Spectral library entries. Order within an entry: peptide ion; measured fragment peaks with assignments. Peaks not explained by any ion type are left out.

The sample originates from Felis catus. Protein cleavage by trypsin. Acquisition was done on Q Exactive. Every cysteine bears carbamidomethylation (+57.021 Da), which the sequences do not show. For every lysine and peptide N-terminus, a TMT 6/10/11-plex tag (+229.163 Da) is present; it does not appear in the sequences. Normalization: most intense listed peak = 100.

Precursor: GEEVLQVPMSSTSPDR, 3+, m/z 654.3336
101.07	20	immonium Q
102.06	7	immonium E
112.09	8	immonium R-NH3
158.09	4	y1-NH3
175.12	61	y1
201.11	27	int. PM-CO
229.10	14	int. PM
230.17	89	tag ion
242.15	12	int. LQ
316.13	8	int. PMS
370.17	18	y3-NH3
387.20	9	y3
416.23	4	b2
474.23	6	y4
489.22	4	y9++
517.28	7	a3
545.28	58	b3
616.35	19	a4
644.35	100	b4
662.31	9	y6
729.43	4	a5
749.35	36	y7
757.43	59	b5
857.49	10	a6
880.38	22	y8
885.49	52	b6
960.41	4	y9-NH3
977.44	82	y9
984.56	9	b7
Chance of being right: 99%

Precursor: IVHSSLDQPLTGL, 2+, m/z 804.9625
101.07	7	immonium Q
110.07	50	immonium H
159.08	10	int. TG
183.15	29	int. PL-CO
189.12	7	y2
211.14	20	int. PL
215.14	7	int. LT
230.17	100	tag ion
294.18	8	int. PLT-H2O
312.19	13	int. PLT
315.26	19	a1
343.25	50	b1
424.76	6	b6-H2O++
442.32	36	b2
491.28	59	b7++
500.30	15	y5
546.31	9	b8-H2O++
546.80	10	b8-NH3++
555.31	62	b8++
579.38	21	b3
603.84	20	b9++
666.41	12	b4
981.56	31	b7
1109.62	24	b8
Chance of being right: 99%

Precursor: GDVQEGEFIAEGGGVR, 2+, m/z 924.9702
112.09	7	immonium R-NH3
120.08	17	immonium F
158.09	6	y1-NH3
175.12	25	y1
187.07	3	int. EG
230.17	100	tag ion
259.20	7	a1
287.19	25	b1
402.22	50	b2
428.23	3	y5-NH3
445.25	27	y5
501.29	10	b3
629.34	10	b4
645.33	8	y7
730.39	3	a5
758.39	15	b5
815.40	6	b6
905.48	8	y9
915.96	10	parent-H2O++
944.45	15	b7
1204.60	7	b9
1220.58	7	y12
1447.72	15	y14
Chance of being right: 99%

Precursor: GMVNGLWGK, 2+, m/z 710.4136
159.09	11	immonium W
230.17	100	tag ion
259.20	6	a1
287.19	23	b1
376.28	30	y1
390.24	18	a2
418.23	33	b2
433.30	32	y2
489.30	4	a3
517.30	20	b3
619.38	28	y3
631.35	11	b4
688.36	24	b5
701.41	7	parent-H2O++
701.90	10	parent-NH3++
773.46	14	a6
789.48	9	y5
801.45	27	b6
903.52	12	y6
987.53	10	b7
1002.59	4	y7
Chance of being right: 99%